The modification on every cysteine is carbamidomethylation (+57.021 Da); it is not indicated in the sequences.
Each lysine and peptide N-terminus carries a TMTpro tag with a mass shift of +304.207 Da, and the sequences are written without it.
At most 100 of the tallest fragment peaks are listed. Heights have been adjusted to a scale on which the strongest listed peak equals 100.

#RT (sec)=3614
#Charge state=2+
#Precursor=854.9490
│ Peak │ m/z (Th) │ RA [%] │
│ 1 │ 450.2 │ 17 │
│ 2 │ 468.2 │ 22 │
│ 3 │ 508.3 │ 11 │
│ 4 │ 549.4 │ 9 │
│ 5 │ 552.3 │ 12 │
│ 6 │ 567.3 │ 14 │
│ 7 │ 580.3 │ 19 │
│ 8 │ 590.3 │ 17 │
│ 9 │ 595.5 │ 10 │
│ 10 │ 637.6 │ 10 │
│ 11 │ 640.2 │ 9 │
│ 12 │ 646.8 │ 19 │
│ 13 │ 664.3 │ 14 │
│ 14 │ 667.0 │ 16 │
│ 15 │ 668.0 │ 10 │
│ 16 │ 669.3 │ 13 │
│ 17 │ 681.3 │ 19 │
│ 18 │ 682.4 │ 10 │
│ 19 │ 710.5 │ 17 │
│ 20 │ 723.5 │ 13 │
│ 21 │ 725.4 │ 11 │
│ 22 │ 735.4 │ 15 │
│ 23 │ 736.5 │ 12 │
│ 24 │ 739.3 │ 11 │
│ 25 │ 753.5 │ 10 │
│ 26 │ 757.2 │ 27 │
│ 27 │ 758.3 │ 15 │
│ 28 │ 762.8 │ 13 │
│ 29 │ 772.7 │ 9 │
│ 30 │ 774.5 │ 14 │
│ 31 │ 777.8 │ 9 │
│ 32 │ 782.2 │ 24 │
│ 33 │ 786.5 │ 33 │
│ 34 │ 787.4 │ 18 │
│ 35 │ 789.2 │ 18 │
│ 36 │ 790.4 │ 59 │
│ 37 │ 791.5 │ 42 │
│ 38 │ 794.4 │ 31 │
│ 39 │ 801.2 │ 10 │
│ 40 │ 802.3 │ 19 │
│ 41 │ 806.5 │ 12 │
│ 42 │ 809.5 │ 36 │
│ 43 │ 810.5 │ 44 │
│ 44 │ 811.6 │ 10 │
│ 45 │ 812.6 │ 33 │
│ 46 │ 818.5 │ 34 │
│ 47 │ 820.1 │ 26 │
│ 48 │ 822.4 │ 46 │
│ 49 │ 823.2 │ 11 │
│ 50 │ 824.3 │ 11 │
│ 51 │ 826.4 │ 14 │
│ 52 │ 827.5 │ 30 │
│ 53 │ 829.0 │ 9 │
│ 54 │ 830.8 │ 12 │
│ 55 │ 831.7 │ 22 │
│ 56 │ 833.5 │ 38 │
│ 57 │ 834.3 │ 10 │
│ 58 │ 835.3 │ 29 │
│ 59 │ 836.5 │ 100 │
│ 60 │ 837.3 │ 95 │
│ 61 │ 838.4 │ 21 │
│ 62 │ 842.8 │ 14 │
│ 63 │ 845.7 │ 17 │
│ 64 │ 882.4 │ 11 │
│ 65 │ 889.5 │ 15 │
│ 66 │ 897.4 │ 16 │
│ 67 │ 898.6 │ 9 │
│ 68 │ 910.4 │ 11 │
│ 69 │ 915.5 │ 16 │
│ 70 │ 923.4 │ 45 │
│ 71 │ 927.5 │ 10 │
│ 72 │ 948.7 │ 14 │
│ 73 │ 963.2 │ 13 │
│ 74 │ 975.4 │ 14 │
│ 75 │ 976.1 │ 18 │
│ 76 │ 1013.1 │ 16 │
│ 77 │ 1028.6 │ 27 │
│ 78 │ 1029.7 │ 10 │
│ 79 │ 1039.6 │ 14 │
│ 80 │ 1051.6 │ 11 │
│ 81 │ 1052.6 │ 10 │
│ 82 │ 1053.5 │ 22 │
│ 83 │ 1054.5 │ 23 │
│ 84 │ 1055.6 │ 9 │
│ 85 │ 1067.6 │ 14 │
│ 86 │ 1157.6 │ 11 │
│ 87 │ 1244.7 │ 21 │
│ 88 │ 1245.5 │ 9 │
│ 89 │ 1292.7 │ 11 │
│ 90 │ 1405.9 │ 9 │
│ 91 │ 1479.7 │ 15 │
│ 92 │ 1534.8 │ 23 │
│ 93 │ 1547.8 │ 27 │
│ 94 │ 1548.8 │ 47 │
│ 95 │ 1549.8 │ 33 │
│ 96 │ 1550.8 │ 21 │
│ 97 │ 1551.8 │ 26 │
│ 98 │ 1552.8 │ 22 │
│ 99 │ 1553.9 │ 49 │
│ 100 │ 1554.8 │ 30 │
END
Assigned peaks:
y6	786.5
y7	915.5
y8	1028.6
y9	1157.6
y10	1244.7
b2	552.3
b3	681.3
b4	794.4
b5	923.4
b6	1051.6
b8	1292.7
b9	1405.9
b10	1534.8
b3+i	682.4
y6+i	787.4
y8+i	1029.7
y10+i	1245.5
Hits:
  CSELEQQLLER (90%)
Mods: only the fixed ones
Molecular formula: C65[13C]7H122N18[15N]2O25S
Error: +2.8 ppm
Explained intensity: 15%
Bond coverage: 9 of 10
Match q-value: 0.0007
From protein: Rootletin (CROCC, Q5TZA2)
Residues: 187-197

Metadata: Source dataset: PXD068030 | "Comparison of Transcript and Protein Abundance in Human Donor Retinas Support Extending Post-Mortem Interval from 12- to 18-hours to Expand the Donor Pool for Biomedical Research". Species: Homo sapiens. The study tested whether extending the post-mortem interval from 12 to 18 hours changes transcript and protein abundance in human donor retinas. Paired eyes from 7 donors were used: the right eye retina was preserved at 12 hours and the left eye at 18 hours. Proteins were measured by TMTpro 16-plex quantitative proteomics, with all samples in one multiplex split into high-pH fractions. The sample: material: retina (macular punch inferior to fovea); mixed in multiplex: post-mortem interval 12 h and 18 h, 7 donors; fraction: high pH fraction 17% acetonitrile. Enzymatic digestion was performed using trypsin. Spectra from Orbitrap Eclipse, fragmentation method CID. Fragment masses are of low resolution, good to about 0.5 m/z.